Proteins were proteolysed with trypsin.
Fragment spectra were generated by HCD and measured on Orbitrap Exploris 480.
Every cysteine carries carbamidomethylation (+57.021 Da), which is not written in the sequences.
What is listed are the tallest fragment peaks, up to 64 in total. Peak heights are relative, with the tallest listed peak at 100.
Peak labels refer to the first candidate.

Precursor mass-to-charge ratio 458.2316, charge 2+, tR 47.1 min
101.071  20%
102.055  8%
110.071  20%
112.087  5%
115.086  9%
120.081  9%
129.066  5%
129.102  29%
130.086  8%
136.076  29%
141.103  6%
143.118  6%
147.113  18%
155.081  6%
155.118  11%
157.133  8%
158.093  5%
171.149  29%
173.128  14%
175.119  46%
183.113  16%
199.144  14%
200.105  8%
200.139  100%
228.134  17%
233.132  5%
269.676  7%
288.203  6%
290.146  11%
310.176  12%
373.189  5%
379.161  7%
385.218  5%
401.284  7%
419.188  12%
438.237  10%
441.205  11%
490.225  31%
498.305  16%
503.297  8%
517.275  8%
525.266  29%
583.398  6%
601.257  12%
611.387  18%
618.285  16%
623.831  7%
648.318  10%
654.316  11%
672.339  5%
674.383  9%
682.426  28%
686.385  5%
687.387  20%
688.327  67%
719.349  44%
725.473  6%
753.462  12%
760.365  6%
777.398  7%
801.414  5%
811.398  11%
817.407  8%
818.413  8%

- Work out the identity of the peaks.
  y1 (147.11), y2 (310.18), y4 (438.24), y5 (525.27), y6 (688.33), y7 (801.41), b2 (228.13), y1-H2O (129.10), y1-NH3 (130.09), b3-H2O (373.19), a2 (200.14), int. YSGA (379.16), imm(Y) (136.08)

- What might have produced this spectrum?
  NLYSGAYK
Confidence: 0.99
Likely interfering peptide: VREILAAQAEDR [z=3] - y1 (175.12), y2 (290.15), b3 (385.22), y3 (419.19), y4 (490.23), b4 (498.31), b5 (611.39), y5 (618.29), b6 (682.43), b7 (753.46)